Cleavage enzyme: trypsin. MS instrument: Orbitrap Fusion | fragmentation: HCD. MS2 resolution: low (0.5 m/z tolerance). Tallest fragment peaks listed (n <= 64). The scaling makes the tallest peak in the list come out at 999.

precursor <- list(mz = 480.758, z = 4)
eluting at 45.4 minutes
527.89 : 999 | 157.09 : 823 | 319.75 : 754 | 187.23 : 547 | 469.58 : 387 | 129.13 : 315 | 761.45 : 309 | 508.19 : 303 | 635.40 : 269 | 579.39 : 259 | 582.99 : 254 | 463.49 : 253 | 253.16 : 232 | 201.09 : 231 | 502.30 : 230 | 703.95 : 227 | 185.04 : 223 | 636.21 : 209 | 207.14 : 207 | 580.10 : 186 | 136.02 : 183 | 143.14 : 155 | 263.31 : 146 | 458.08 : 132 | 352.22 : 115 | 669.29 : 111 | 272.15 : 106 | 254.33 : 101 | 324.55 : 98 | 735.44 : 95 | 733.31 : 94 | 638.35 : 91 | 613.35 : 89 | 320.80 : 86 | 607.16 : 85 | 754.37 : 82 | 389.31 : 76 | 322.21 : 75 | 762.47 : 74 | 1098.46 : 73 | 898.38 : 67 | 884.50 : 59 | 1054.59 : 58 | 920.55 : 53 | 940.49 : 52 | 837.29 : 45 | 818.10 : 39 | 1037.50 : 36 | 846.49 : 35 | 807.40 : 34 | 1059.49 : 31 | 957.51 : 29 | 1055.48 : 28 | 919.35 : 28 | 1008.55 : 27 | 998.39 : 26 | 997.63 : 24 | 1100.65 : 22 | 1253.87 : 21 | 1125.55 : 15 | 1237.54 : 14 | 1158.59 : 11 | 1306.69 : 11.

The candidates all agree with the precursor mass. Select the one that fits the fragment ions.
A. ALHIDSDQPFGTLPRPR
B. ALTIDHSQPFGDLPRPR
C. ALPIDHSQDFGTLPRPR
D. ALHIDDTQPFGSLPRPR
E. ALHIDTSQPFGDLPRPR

B, i.e. ALTIDHSQPFGDLPRPR.

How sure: 99%
Labelled peaks: [(527.89, "y(9)(2+)"), (157.09, "a(2) or y(1)-H2O"), (319.75, "y(5)(2+) or y(8)(3+)"), (469.58, "y(12)(3+)"), (761.45, "y(13)(2+)"), (508.19, "y(13)(3+)"), (635.40, "y(11)(2+)"), (579.39, "y(15)(3+)"), (582.99, "y(10)-H2O(2+) or b(16)(3+)"), (703.95, "y(12)(2+)"), (185.04, "b(2)"), (263.31, "y(4)(2+)"), (352.22, "y(9)(3+)"), (272.15, "y(2)"), (735.44, "y(6)-H2O"), (638.35, "y(5)"), (1054.59, "y(9)"), (940.49, "y(8)-NH3"), (818.10, "y(14)(2+)"), (1037.50, "y(9)-NH3"), (957.51, "y(8)"), (1055.48, "y(9) M+1")]